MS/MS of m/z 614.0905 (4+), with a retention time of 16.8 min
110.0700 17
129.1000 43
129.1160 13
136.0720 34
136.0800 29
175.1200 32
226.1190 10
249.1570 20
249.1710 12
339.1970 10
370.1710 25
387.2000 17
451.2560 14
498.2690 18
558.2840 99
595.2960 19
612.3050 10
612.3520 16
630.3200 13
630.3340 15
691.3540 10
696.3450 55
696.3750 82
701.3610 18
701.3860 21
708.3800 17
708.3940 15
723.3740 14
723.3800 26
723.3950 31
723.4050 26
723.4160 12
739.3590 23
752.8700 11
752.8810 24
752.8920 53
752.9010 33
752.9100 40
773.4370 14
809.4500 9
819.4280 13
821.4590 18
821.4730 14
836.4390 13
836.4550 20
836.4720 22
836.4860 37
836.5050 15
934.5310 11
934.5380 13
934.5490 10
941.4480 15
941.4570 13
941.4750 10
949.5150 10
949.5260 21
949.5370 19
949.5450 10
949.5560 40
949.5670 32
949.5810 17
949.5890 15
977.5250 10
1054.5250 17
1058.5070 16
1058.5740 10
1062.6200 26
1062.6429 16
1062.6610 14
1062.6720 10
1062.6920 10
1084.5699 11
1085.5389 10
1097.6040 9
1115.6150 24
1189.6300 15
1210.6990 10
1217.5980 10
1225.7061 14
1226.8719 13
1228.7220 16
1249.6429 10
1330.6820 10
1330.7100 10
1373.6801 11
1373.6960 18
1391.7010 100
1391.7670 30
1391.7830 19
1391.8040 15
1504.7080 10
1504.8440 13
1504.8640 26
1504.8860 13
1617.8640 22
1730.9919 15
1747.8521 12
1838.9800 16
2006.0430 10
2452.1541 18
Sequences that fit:
- KPGQSPQLLIYLGSNRASGVPDR | 99%
Theoretical neutral mass: 2452.3187 Da; Explained intensity: 28%; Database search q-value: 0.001; Order not shown by the fragments: K1-S5, P6-Q7, G13-R16, S18-V20, P21-D22
Explained peaks: 175.12 y1, 370.17 y3-NH3, 387.20 y3, 498.27 b5, 558.28 y11^2, 612.31 y6-H2O, 630.32 y6, 696.35 y13^2, 701.36 y7, 723.38 b7, 752.90 y14^2, 809.45 y15^2, 819.43 b8-NH3, 836.46 b8, 949.55 b9, 1062.62 b10, 1225.71 b11, 1373.70 y13-H2O, 1391.70 y13, 1617.86 y15

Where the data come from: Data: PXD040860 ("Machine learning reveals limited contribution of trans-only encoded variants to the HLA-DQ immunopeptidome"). Sample source (organism): Homo sapiens. The sample: run type: fraction series; strain: IHW09004; material: HLA-homozygous B lymphoblastoid cells; medium: RPMI with 15% fetal bovine serum and sodium pyruvate; extract: HLA-DQ-bound peptides (SPVL3 antibody affinity eluate); fraction: RP-HPLC fraction 22. Prep note: protease digestion skipped. Instrument: TripleTOF 5600.